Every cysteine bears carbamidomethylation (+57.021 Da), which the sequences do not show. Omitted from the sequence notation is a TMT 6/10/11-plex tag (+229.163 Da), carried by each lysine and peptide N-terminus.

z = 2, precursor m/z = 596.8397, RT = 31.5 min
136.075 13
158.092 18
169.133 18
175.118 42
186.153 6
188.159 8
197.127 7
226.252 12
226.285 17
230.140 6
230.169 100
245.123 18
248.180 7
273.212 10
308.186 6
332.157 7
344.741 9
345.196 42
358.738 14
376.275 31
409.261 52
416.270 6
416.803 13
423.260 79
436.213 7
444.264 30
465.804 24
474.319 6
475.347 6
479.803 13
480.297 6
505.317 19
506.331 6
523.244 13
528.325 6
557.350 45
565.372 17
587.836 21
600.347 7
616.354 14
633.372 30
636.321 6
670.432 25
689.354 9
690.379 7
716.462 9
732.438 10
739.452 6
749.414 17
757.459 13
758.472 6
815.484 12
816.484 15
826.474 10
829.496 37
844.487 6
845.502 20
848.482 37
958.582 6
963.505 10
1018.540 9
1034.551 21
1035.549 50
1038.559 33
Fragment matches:
ion	m/z
y1+	175.118
y4+	436.213
y5+	523.244
y6+	636.321
y7+	749.414
y8+	848.482
b1+	345.196
b2+	444.264
b3+	557.350
b4+	670.432
b5+	757.459
b6+	844.487
y1-NH3+	158.092
y2-NH3+	245.123
y3-NH3+	332.157
b5-H2O+	739.452
b6-H2O+	826.474
a2+	416.270
prec-H2O++	587.836
tag ion	230.169
Matches: {"DVLLSSSSR": "confident"}
Chemical formula: C47[13C]4H90N13[15N]O18; Error: -1.1 ppm; Matched intensity: 40%; Bond coverage: 7 of 8; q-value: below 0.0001; Protein match: Zinc finger protein 281 (ZNF281, Q9Y2X9); Species: Homo sapiens; Measured neutral mass: 1191.665 Da

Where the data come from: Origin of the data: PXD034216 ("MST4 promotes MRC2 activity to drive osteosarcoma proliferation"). organism=Homo sapiens. Sample details: strain: SaOS-2; material: osteosarcoma cells; tmt mix: MST4 overexpression and empty vector control, three replicates each. Peptides were generated by digestion with trypsin. Note that the data were acquired on Orbitrap Fusion with HCD fragmentation.